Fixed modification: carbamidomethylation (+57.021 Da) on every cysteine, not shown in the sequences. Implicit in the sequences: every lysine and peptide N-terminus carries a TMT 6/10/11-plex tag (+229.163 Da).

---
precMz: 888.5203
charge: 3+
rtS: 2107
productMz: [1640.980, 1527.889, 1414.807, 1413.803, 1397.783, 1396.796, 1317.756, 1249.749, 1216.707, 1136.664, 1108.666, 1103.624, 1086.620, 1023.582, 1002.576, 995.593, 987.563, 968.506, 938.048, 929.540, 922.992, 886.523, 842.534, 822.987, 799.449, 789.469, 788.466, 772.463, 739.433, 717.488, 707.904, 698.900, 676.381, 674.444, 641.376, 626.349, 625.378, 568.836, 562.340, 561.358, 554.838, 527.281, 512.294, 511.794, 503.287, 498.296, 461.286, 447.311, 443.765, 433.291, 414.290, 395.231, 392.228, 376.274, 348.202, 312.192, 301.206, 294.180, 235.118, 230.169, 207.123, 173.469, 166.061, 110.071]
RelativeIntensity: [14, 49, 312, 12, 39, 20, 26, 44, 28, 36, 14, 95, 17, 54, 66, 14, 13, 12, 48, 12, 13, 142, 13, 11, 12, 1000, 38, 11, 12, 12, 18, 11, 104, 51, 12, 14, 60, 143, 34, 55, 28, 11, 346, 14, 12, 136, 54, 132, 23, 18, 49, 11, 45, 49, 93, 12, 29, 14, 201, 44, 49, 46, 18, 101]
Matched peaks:
ion	m/z
y1	376.274
y2	447.311
y3	562.340
y4	676.381
y7	1002.576
y8	1103.624
y9	1216.707
y10	1317.756
y11	1414.807
y11^2	707.904
y12	1527.889
y13	1640.980
b1	301.206
b2	414.290
b3	561.358
b4	674.444
b5	789.469
b6	886.523
b7	1023.582
b7^2	512.294
b8	1136.664
b8^2	568.836
b9	1249.749
b9^2	625.378
b15^2	938.048
y11-18	1396.796
y11-17	1397.783
y11-18^2	698.900
b7-18^2	503.287
b15-17^2	929.540
a8	1108.666
internal-PH-28	207.123
internal-PH	235.118
internal-LPT-18	294.180
internal-LPT	312.192
internal-PHL	348.202
internal-PHLL	461.286
internal-PTLTN	527.281
internal-PTLTNV	626.349
H immonium	110.071
whole tag	230.169
Plausible peptides:
1. AIFLDPHLLPTLTNVLNDAK [0.99]
Calculated monoisotopic mass: 2662.5464 Da
Cleavages seen: 18 of 19
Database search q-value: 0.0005
Organism: Chaetomium thermophilum
Residues the ladder does not order: N14-V15

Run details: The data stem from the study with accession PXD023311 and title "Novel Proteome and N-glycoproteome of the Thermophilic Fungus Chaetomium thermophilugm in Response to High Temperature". The biological material was derived from Thermochaetoides thermophila. Sample conditions: strain: CGMCC 3.17990; material: mycelium; medium: CCM medium; time: 3 days growth; temperature: 30, 50 and 55 °C mixed in one TMT set; fraction: 5. Digestion was done with trypsin. Fragmentation by HCD; spectra measured on Q Exactive Plus.